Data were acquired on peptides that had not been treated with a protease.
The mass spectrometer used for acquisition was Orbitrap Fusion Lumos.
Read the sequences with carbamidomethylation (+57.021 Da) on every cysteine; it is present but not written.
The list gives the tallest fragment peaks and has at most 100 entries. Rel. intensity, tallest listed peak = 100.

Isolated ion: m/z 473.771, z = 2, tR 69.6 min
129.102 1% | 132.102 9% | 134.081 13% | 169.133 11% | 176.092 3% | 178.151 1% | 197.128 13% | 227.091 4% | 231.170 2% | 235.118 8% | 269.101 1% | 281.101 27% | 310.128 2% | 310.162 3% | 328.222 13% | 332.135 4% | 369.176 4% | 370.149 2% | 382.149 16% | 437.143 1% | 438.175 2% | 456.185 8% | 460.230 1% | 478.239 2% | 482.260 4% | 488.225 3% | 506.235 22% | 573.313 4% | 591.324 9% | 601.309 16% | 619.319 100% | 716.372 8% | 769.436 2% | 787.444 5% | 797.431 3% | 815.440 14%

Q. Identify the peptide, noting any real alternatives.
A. HPDGVIPVL
ID confidence: firm, 99%
Close rivals: none

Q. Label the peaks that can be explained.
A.
132.102	y(1)
169.133	internal PV-CO
197.128	internal PV
231.170	y(2)
235.118	b(2)
310.162	b(6)²⁺
328.222	y(3)
332.135	b(3)-H2O
369.176	internal PDGV
478.239	a(5)
482.260	internal PDGVI
488.225	b(5)-H2O
506.235	b(5)
591.324	a(6)
601.309	b(6)-H2O
619.319	b(6)
716.372	b(7)
787.444	a(8)
797.431	b(8)-H2O
815.440	b(8)

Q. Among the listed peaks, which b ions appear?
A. b2, b5, b6, b7 and b8.